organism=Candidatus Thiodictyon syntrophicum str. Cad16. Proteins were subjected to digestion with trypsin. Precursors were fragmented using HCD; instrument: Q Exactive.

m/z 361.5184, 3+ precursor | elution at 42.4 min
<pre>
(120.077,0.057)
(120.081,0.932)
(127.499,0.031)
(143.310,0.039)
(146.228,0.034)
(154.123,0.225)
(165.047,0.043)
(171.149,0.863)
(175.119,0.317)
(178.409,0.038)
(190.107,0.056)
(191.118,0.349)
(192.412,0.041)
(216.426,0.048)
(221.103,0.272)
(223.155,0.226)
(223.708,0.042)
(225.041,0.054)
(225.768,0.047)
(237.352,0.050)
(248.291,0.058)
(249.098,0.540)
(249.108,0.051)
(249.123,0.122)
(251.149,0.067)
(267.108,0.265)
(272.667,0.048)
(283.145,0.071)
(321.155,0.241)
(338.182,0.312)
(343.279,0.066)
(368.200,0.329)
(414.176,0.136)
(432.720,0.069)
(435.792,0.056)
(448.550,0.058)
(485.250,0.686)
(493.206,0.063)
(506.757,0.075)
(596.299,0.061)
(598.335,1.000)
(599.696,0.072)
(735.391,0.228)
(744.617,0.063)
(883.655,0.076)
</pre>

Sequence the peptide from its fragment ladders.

The precursor, m/z 361.5184 with charge state 3+, has neutral mass 1081.533 Da.

Beginning at water plus a proton (19.018), read the y ions from the C-terminus:
y1 175.119: +156.101 = R
y2 338.182: +163.063 = Y
y3 485.250: +147.068 = F
y4 598.335: +113.085 = L/I
y5 735.391: +137.056 = H
The last y ion falls 347.15 short of MH+, which corresponds to a gap (residues unknown)

So far the sequence reads {347.15}HLFYR, with masses in place of the unread parts. Leu and Ile weigh the same, so both are written L.

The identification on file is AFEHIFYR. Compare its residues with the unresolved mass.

- AFE: calculated 347.148, observed 347.15
Peptide mass: 1081.535 Da (calculated).

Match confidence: 99%
Peak identities: 598.34 is y4, 120.08 is imm. F, 485.25 is y3, 249.10 is EH-H2O internal, 191.12 is a2, 368.20 is y5²⁺, 175.12 is y1, 338.18 is y2, 267.11 is EH internal, 321.16 is y2-NH3, 735.39 is y5, 223.16 is HI-CO internal, 414.18 is FEH internal, 432.72 is y6²⁺, 251.15 is HI internal